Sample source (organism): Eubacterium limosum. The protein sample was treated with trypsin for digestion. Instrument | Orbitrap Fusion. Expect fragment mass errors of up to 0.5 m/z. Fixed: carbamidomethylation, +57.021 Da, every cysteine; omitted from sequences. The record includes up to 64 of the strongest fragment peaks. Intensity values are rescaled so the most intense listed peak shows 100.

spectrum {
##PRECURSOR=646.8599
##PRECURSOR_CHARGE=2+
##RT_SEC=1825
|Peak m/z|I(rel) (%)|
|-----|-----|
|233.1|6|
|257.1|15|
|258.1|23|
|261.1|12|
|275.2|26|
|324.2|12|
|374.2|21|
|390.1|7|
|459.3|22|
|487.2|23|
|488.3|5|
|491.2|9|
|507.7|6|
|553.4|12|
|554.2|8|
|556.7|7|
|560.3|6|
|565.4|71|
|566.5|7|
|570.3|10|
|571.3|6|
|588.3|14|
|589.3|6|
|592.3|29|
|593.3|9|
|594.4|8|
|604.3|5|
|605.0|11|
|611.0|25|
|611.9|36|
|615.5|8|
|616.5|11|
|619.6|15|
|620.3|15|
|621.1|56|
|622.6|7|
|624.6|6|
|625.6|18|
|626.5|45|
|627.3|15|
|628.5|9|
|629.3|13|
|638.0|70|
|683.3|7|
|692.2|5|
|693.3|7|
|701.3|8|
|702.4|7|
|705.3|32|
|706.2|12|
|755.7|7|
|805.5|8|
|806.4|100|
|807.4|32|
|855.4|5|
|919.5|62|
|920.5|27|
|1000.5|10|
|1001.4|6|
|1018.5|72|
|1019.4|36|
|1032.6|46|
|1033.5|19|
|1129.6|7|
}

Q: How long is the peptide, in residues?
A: It contains 11 residues.

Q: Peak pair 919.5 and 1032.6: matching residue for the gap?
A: The spacing comes out at 113.1. That corresponds to leucine or isoleucine (L/I), residue mass 113.1.

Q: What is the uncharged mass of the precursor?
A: It is 1291.705 Da, since (m/z − 1.00728) × 2 gives that value.

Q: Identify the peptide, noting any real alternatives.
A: YPLLTLTTDQK, almost certain

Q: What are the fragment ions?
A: 275.2 -> y2 +QK, 390.1 -> y3 +D, 491.2 -> y4 +T, 592.3 -> y5 +T, 705.3 -> y6 +L, 806.4 -> y7 +T, 919.5 -> y8 +L, 1032.6 -> y9 +L, 565.4 -> y10 2+ +P, 261.1 -> b2 +YP, 374.2 -> b3 +L, 487.2 -> b4 +L, 588.3 -> b5 +T, 701.3 -> b6 +L, 1018.5 -> b9 +TTD, 257.1 -> y2-H2O, 258.1 -> y2-NH3, 570.3 -> b5-H2O, 683.3 -> b6-H2O, 1000.5 -> b9-H2O, 233.1 -> a2, 459.3 -> a4, 560.3 -> a5, 638.0 -> parent-H2O 2+, 488.3 -> b4 isotope, 589.3 -> b5 isotope, 593.3 -> y5 isotope, 706.2 -> y6 isotope, 807.4 -> y7 isotope, 920.5 -> y8 isotope, 1001.4 -> b9-H2O isotope, 1019.4 -> b9 isotope, 1033.5 -> y9 isotope